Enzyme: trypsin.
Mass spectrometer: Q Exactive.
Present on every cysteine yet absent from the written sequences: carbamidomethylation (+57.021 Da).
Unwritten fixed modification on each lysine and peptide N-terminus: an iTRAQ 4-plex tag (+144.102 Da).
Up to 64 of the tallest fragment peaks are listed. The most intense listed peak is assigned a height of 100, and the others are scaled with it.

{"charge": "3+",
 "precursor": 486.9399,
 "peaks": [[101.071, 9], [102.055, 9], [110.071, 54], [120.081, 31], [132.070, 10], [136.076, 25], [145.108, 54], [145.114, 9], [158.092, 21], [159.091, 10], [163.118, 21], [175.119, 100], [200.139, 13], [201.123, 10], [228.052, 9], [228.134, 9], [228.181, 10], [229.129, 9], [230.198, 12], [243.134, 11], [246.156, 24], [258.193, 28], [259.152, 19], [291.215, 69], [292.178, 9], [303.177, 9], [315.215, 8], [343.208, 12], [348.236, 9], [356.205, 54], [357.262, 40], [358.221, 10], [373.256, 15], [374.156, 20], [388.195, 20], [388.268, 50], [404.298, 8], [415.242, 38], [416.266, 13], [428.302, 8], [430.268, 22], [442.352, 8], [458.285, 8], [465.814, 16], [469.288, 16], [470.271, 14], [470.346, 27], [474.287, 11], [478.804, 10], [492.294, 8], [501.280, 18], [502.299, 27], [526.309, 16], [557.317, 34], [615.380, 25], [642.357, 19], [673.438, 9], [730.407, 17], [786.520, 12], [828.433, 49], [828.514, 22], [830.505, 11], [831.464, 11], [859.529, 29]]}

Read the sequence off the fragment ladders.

Precursor neutral mass is 1457.798 Da (m/z 486.9399, charge state 3+).

For the y series, read from the C-terminus and start from water plus a proton (19.018):
y1 175.119: +156.101 = R
y3 373.256: +198.137 = a mass that would fit V + V
y4 502.299: +129.043 = E
y5 615.380: +113.081 = L/I
y6 730.407: +115.027 = D
y7 831.464: +101.057 = T
The gap from the last y ion to the whole peptide (MH+) is 627.34, which corresponds to residues left unassigned

b ladder, read from the N-terminal end, beginning with a proton (1.007):
b? 358.221: +357.214 = a gap (could be G + R, or N + V, after taking off the terminal +144.10, in either order)
b? 415.242: +57.021 = G
b? 557.317: +142.075 = a mass that would fit A + A

Given the precursor mass, the b ion at 557.317 and the y ion at 831.464 break bonds that are 71.03 apart: A

These singly charged ions give only part of the sequence: {357.214}G{142.075}ATDLE{198.137}R. L is written for L/I.

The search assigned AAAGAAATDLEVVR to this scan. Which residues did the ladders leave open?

357.214 Da is [+144.1021]-AAA, whose residues add up to 357.213.
142.075 Da is AA, whose residues add up to 142.074.
198.137 Da is VV, whose residues add up to 198.137.
Its calculated mass is 1457.796 Da, and the precursor gives 1457.798.

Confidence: confident
Peak labels:
| m/z | ion |
|---|---|
| 102.055 | immonium E |
| 145.108 | cleaved tag |
| 158.092 | y1-NH3+ |
| 175.119 | y1+ |
| 358.221 | b3+ |
| 373.256 | y3+ |
| 415.242 | b4+ |
| 502.299 | y4+ |
| 557.317 | b6+ |
| 615.380 | y5+ |
| 730.407 | y6+ |
| 831.464 | y7+ |